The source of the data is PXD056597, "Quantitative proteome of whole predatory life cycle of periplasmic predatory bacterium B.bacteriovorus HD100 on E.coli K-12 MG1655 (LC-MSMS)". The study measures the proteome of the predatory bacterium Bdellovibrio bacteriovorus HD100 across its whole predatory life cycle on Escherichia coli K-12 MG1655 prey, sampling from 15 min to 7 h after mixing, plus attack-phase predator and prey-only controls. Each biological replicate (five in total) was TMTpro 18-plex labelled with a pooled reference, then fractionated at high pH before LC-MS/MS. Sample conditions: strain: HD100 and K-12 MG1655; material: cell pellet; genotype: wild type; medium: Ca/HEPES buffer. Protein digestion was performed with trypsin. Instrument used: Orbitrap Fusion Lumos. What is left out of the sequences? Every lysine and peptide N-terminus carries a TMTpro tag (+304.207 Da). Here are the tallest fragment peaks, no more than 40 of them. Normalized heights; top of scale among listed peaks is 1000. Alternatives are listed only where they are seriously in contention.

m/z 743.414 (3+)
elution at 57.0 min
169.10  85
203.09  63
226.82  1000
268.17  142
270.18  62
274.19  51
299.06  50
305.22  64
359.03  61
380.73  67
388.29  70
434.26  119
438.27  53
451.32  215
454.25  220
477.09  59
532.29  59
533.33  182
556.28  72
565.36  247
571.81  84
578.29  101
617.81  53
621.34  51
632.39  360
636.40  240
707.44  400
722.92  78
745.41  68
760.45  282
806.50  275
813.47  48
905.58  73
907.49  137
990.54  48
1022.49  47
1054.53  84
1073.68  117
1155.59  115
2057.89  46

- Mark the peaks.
  y1 +K (451.32), y2 +N (565.36), y3 +A (636.40), y4 +A (707.44), y5 +V (806.50), y6 +V (905.58), y8 +PA (1073.68), b1 +E (434.26), b2 +V (533.33), b3 +V (632.39), b4 +Q (760.45), b5 +M(ox) (907.49), b6 +M(ox) (1054.53), b7 +T (1155.59), int(PA) (169.10), int(PAV) (268.17), int(AVV) (270.18), int(PAVVA) (438.27), tag ion (305.22)

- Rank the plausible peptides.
  EVVQM(ox)M(ox)TPAVVAANK
Conf.: 99%

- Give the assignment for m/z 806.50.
  Peak m/z 806.50 -> y5: the last 5 residues (VAANK), charge 1+.

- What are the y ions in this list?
  y1, y2, y3, y4, y5, y6 and y8.

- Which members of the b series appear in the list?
  b1, b2, b3, b4, b5, b6 and b7.